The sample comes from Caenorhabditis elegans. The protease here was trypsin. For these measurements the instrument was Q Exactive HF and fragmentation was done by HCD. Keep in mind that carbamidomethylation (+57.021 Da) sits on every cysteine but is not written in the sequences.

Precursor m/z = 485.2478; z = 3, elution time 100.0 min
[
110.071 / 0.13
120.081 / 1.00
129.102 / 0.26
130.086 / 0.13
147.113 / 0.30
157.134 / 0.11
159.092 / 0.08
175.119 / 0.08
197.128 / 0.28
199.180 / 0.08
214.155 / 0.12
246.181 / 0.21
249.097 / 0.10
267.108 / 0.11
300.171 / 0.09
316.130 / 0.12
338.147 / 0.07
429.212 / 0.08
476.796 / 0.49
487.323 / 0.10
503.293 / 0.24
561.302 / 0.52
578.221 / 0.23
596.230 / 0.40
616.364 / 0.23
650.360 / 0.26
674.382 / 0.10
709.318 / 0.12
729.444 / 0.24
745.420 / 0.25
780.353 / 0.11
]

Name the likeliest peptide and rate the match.
EHAEEIAIWEVK
Reliability: 0.99
Other candidates: -

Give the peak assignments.
561.302  y4
596.230  b5
147.113  y1
129.102  y1-H2O
745.420  y6
578.221  b5-H2O
246.181  y2
110.071  imm(H)
130.086  y1-NH3
709.318  b6
316.130  internal WE
267.108  b2
780.353  b7
674.382  y5
249.097  b2-H2O
300.171  internal IW
429.212  internal IWE
159.092  imm(W)
338.147  b3